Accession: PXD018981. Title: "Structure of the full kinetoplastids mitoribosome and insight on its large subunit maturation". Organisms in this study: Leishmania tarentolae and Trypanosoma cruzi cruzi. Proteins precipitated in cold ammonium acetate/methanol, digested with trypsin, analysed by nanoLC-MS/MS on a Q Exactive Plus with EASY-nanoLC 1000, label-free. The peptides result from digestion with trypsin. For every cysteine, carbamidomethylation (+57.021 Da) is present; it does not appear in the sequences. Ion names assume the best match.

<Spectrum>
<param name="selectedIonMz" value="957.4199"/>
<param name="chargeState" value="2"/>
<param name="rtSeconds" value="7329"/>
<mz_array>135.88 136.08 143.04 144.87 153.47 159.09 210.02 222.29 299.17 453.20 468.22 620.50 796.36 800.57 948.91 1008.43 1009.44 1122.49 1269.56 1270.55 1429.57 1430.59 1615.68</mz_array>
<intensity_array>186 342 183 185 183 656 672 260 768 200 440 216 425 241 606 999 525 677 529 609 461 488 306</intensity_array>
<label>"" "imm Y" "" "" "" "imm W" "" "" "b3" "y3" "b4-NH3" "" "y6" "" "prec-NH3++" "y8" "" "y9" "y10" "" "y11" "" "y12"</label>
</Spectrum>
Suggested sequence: QGLWCFNPDTNQYDR
Posterior probability: 99%
Modifications: only the fixed ones | Elemental formula: C83H116N24O27S | Precursor error: +4.7 ppm | Cleavages seen: 7 of 14 | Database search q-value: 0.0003 | Neutral mass: 1912.825 Da